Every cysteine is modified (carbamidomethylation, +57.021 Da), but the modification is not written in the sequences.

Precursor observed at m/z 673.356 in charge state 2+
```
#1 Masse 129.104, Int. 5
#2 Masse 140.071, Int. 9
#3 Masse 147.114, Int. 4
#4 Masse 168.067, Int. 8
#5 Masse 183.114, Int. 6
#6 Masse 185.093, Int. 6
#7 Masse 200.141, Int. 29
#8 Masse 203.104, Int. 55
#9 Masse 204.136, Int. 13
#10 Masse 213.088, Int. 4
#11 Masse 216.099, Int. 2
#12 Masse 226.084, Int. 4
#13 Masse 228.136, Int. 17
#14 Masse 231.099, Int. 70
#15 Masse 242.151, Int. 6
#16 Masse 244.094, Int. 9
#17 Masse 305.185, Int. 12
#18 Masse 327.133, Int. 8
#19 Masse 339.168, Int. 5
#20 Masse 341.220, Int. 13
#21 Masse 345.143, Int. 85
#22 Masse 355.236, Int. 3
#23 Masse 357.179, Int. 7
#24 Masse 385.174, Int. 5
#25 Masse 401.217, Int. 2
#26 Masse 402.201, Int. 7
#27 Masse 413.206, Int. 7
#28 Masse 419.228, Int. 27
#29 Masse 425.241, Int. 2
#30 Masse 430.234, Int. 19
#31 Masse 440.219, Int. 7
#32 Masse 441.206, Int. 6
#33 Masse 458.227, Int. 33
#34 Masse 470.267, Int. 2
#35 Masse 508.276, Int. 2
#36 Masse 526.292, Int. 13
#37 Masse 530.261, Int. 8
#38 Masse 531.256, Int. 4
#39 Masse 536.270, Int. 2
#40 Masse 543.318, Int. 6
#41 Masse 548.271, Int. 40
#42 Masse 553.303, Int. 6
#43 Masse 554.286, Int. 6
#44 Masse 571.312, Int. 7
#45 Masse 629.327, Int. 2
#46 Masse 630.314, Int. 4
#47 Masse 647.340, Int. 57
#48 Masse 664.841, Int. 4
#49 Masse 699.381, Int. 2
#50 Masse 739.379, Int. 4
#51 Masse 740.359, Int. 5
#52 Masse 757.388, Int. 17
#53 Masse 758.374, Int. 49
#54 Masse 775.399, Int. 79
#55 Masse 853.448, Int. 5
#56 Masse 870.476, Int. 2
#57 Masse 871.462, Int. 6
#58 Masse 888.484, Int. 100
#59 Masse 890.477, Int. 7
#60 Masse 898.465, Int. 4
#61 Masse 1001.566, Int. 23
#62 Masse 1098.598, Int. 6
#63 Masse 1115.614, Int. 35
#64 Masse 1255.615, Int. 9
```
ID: TENLLQVENTGK (99%)
PTMs: none; Chemical formula: C56H96N16O22; Calculated monoisotopic mass: 1344.6885 Da; Explained intensity: 89%; Bond coverage: 10 of 11; Protein: Phenazine biosynthesis-like domain-containing protein (PBLD, P30039); Position in protein: 181-192; Protein's organism: Homo sapiens; Precursor neutral mass: 1344.697 Da; Order not shown by the fragments: T1-E2
Fragment ions: y8 (888.484), b3 (345.143), y7 (775.399), b2 (231.099), y6 (647.340), a2 (203.104), y7-17 (758.374), y5 (548.271), y10 (1115.614), b4 (458.227), int(NL-28) (200.141), y4 (419.228), y9 (1001.566), a4 (430.234), int(NL) (228.136), y7-18 (757.388), y2 (204.136), int(NLL) (341.220), y3 (305.185), int(EN) (244.094), b3-18 (327.133), y5-18 (530.261), int(ENL) (357.179), b5 (571.312), b4-18 (440.219), y4-17 (402.201), b5-18 (553.303), int(LQ) (242.151), b5-17 (554.286), a5 (543.318), y8-17 (871.462), int(ENL-18) (339.168), y1-18 (129.104), y6-17 (630.314), int(EN-18) (226.084), y1 (147.114), b2-18 (213.088), prec-17^2+ (664.841), int(LLQ) (355.236), int(ENLL) (470.267), int(NT) (216.099), y6-18 (629.327), y8-18 (870.476), y4-18 (401.217)

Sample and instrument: The material is from Homo sapiens. Fragmented using HCD.